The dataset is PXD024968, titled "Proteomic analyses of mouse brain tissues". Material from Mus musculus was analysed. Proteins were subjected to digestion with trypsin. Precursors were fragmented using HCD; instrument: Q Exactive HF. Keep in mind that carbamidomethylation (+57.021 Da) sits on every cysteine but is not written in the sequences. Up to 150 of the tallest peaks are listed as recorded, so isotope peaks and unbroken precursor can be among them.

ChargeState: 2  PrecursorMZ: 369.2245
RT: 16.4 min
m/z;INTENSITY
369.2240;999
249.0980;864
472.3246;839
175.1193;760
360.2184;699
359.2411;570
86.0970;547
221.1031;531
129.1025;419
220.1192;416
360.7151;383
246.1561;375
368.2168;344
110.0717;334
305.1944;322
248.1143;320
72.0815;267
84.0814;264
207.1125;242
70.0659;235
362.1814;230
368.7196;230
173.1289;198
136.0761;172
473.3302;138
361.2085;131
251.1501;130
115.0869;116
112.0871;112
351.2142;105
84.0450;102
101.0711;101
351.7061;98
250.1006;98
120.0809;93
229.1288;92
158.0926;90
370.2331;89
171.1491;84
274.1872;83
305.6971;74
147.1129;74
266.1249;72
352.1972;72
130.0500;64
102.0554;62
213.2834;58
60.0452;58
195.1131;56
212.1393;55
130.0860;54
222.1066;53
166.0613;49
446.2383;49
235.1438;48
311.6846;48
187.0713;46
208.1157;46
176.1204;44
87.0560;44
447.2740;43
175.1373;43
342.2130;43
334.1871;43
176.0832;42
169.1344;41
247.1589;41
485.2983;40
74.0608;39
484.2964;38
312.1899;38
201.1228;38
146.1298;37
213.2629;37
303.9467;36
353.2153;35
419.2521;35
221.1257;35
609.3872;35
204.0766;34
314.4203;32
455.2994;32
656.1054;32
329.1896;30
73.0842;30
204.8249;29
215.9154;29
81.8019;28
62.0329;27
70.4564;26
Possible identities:
  AGHILAR, fair, 65%
  AHGILAR, speculative, 10%
  anything else, speculative, 25%
Fragment matches under the best match: 86.10 [imm L/I], 101.07 [a2], 110.07 [imm H], 112.09 [imm R-NH3], 158.09 [y1-NH3], 175.12 [y1], 176.12 [y1 iso1], 229.13 [y2-NH3], 246.16 [y2], 247.16 [y2 iso1], 248.11 [b3-H2O], 251.15 [internal HI], 266.12 [b3], 305.19 [y5^2+], 305.70 [y5^2+ iso1], 342.21 [y3-NH3], 359.24 [y3], 360.22 [prec-H2O^2+], 360.72 [prec-NH3^2+], 369.22 [prec^2+], 455.30 [y4-NH3], 472.32 [y4], 473.33 [y4 iso1], 609.39 [y5]